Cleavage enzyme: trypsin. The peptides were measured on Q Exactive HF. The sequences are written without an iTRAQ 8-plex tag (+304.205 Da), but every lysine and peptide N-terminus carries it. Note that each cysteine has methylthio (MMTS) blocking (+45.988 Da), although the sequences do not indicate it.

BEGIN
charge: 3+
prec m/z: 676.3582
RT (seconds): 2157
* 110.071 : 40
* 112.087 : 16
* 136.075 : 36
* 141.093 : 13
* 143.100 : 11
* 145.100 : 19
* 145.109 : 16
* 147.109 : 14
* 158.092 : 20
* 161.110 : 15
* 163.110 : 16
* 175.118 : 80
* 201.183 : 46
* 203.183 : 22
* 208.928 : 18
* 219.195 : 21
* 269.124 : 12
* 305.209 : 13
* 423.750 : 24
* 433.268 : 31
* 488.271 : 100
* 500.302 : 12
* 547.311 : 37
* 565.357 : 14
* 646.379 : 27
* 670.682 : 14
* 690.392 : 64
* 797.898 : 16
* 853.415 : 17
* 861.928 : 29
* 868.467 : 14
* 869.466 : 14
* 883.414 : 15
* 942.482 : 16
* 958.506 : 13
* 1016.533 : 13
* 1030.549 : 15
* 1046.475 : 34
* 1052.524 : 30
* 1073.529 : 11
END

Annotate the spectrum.
y1 +R at 175.118, y6 at 690.392, y7^2+ +R at 423.750, y8^2+ +E at 488.271, y13^2+ at 797.898, b1 +Q at 433.268, b2 +N at 547.311, b3 +V at 646.379, b6 +YQD at 1052.524, y1-NH3 at 158.092, y8-NH3 at 958.506, y9-NH3 at 1073.529, precursor-NH3^3+ at 670.682, R-NH3 immonium at 112.087, Y immonium at 136.075, tag ion at 305.209

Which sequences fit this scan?
QNVYQDERPFISAR, probability 99%

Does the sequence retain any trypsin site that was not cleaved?
Zero missed sites.

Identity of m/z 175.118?
That's y1 at m/z 175.118, in other words the last residue (R), charge 1+.

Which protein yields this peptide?
Alanine aminotransferase 2 (CAMPLR22A2D_LOCUS2587, A0A7H4LH89), residues 255 to 268; it is shared, with other genes numbering 3.